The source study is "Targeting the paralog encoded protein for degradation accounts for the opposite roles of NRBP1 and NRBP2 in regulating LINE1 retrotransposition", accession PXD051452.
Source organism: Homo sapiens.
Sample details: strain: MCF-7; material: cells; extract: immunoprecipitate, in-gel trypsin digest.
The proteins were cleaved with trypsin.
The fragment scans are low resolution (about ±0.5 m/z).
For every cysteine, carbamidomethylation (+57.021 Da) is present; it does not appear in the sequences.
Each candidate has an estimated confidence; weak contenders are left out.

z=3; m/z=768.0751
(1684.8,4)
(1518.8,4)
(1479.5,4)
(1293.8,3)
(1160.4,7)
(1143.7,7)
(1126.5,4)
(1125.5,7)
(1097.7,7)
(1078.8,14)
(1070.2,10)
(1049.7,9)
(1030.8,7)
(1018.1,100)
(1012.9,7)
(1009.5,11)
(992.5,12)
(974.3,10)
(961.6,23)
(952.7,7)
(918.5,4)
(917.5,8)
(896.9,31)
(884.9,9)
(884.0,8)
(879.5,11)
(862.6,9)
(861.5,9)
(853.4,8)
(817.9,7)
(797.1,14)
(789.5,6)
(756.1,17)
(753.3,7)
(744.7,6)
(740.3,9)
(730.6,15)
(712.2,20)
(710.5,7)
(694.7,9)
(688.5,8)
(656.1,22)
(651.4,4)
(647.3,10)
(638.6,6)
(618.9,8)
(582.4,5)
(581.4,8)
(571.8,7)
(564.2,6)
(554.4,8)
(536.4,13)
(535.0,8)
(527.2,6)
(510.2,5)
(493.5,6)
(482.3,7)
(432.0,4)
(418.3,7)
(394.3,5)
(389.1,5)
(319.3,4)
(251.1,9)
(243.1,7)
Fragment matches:
* 536.4 = y4
* 651.4 = y5
* 879.5 = y7
* 992.5 = y8
* 1049.7 = y9
* 712.2 = y12^2
* 740.3 = y13^2
* 797.1 = y14^2
* 896.9 = y16^2
* 961.6 = y17^2
* 1018.1 = y18^2
* 510.2 = b4
* 581.4 = b5
* 710.5 = b6
* 1125.5 = b10
* 656.1 = b12^2
* 884.0 = b16^2
* 1078.8 = b19^2
* 243.1 = y2-H2O
* 952.7 = y17-H2O^2
* 251.1 = b2-NH3
* 493.5 = b4-NH3
* 554.4 = b10-H2O^2
* 1293.8 = b12-NH3
* 647.3 = b12-H2O^2 or b12-NH3^2
* 861.5 = y15^2 or y7-H2O
* 1009.5 = y18-H2O^2 or y18-NH3^2
* 1126.5 = b10 13C
Peptide: [Delta:H(2)C(2)]-LKLEAELGNMQGLVEDFKNK (85%)
PTMs: an acetaldehyde adduct on the N-terminus | Error: -0.2 ppm | Matched intensity: 60% | Bonds covered: 14 of 19 | Protein: Keratin, type II cytoskeletal 8 (KRT8, P05787) | Taxon: Homo sapiens | Measured neutral mass: 2301.203 Da | Order not shown by the fragments: L1-K2, N9-M10, V14-E15, F17-N19